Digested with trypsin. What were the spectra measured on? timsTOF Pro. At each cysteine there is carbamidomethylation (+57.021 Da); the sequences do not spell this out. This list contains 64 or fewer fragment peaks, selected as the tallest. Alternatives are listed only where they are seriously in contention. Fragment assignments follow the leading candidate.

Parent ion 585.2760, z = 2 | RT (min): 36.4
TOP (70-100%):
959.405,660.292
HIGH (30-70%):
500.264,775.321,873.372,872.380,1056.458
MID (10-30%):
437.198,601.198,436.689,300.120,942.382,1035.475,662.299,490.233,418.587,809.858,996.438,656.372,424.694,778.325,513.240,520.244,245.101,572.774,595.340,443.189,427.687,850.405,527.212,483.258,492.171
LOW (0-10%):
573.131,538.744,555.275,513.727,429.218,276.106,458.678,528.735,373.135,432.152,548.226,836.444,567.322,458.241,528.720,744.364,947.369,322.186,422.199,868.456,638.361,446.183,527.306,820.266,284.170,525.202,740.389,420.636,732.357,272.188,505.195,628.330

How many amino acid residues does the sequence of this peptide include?
Its length is 10 residues.

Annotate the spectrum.
300.120 [internal-SPD], 427.687 [y7-H2O++], 436.689 [y7++], 500.264 [y4], 528.735 [y9++], 660.292 [y5], 775.321 [y6], 872.380 [y7], 942.382 [y8-NH3], 959.405 [y8], 1056.458 [y9]

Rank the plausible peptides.
LPSPDCPMPR
Match confidence: almost certain